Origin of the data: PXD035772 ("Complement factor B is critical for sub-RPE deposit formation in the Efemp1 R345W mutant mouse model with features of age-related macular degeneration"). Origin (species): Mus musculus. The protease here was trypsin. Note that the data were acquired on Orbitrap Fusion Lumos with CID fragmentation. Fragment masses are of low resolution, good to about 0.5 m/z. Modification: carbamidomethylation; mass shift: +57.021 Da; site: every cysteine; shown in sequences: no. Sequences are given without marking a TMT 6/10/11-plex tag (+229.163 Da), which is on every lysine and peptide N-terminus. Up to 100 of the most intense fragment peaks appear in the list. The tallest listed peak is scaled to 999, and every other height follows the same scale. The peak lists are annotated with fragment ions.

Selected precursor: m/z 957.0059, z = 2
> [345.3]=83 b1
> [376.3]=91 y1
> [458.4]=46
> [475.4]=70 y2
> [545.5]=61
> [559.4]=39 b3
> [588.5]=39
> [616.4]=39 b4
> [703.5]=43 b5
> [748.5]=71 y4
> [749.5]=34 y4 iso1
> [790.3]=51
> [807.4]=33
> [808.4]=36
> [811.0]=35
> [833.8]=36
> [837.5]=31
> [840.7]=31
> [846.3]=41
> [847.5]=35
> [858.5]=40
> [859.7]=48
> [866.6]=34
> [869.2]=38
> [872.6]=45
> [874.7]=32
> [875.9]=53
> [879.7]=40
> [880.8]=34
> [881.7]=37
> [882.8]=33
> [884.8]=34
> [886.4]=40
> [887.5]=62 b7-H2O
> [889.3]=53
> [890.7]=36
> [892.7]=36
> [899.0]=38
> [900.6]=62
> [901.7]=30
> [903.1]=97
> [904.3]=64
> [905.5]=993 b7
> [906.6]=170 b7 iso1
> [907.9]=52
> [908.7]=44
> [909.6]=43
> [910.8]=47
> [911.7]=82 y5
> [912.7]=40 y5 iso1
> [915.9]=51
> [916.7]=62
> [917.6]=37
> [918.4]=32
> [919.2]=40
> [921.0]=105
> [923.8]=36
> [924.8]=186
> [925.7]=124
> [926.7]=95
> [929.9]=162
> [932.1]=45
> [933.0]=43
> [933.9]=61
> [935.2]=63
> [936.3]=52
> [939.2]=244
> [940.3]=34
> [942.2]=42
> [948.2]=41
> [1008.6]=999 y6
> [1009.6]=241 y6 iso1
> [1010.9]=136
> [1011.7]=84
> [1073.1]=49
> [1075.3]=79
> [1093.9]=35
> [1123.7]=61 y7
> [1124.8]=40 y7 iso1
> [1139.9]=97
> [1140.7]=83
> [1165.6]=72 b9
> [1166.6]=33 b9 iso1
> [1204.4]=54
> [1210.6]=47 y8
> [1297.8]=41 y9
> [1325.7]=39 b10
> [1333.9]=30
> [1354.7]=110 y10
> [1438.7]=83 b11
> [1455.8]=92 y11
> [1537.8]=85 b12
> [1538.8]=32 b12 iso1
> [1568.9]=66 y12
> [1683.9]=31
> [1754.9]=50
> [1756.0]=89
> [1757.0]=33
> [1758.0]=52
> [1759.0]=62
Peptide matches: {"DITGSSDPYCIVK": "very high, 99%"}
PTMs: only the fixed ones | Mass error: -2.4 ppm | Organism: Mus musculus | Precursor neutral mass: 1911.997 Da | Residues the ladder does not order: none